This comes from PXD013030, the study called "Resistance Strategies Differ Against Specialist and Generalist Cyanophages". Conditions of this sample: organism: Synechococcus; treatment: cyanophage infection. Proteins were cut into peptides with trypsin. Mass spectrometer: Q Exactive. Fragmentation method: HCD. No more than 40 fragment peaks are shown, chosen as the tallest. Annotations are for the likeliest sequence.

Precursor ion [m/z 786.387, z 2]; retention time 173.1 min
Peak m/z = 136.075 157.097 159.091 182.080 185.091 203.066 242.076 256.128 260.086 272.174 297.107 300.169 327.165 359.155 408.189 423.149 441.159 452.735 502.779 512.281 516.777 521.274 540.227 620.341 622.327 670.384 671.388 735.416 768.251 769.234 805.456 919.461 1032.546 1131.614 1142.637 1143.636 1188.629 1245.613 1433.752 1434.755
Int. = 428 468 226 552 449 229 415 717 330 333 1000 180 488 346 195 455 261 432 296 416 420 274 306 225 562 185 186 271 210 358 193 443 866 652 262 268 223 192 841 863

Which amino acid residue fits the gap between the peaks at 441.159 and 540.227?
It works out to 99.068, which fits valine (V) (residue mass 99.068).

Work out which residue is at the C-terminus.
Y, tyrosine.

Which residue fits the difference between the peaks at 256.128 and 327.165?
With a residue mass of 71.037, alanine (A) matches the gap of 71.037.

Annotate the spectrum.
{"182.080": "y1 +Y", "297.107": "y2 +D", "441.159": "y4 +GS", "540.227": "y5 +V", "1245.613": "y11", "185.091": "b2 +SP", "256.128": "b3 +A", "327.165": "b4 +A", "512.281": "b6 +GK", "919.461": "b9 +PFY", "1032.546": "b10 +L", "516.777": "b10++", "1131.614": "b11 +V", "1188.629": "b12 +G", "423.149": "y4-H2O", "157.097": "a2", "203.066": "SD internal", "242.076": "GSD-H2O internal", "260.086": "GSD internal", "359.155": "VGSD internal", "408.189": "PFY internal", "521.274": "PFYL internal", "620.341": "PFYLV internal", "136.075": "immonium Y"}

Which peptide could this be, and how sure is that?
SPAAGKPFYLVGSDY (very strong)

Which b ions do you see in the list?
b2, b3, b4, b6, b9, b10, b11 and b12.

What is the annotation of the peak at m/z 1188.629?
The peak at m/z 1188.629 comes from b12, that is, the first 12 residues (SPAAGKPFYLVG), charge 1+.

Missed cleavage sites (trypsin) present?
No.

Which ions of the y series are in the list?
y1, y2, y4, y5 and y11.